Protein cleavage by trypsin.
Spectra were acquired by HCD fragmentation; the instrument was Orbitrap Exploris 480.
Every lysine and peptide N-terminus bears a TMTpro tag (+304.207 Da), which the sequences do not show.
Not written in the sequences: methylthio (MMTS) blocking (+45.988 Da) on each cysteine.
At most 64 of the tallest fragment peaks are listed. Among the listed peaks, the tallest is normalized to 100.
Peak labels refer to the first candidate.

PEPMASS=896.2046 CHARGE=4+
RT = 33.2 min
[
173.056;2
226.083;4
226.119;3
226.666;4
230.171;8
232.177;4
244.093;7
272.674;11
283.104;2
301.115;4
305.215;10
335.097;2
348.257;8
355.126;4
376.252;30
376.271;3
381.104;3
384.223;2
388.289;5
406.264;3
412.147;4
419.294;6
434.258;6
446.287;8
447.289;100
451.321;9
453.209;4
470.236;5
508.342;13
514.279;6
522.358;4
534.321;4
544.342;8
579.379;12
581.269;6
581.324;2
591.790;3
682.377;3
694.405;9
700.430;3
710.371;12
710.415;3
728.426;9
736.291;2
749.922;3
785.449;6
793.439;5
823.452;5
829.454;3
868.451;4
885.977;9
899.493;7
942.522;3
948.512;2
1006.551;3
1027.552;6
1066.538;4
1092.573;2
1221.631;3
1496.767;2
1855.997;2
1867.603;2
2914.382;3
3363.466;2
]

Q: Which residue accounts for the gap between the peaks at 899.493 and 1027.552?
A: A residue mass of 128.059, that of glutamine (Q), matches the observed gap of 128.059.

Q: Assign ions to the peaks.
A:
y1	451.321
y2	508.342
y3	579.379
y4	694.405
y5	823.452
y7	1066.538
y8 2+	749.922
y9 2+	793.439
y11 2+	885.977
y12 2+	942.522
y13 2+	1006.551
y15 2+	1092.573
b1	376.252
b2	447.289
b3	544.342
b5	728.426
b6	785.449
b7	899.493
b8	1027.552
b5-H2O	710.415
a1	348.257
a2	419.294
a5	700.430
internal GD	173.056
internal DQ	244.093
internal GDQ	301.115
internal PPSGN	453.209
internal PPSGNQ	581.269
tag ion	305.215

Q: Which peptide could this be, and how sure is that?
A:
- AAPPSGNQNGAEGDQINASKNEEDAGK (very strong, 99%)

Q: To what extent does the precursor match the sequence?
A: The m/z should be 896.2117 in theory, so the error is -7.9 ppm.

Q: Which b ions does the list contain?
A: b1, b2, b3, b5, b6, b7 and b8.

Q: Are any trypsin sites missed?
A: The peptide has 1, after K20.

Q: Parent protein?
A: Heterogeneous nuclear ribonucleoprotein A/B (HNRNPAB, Q99729), residues 44 to 70.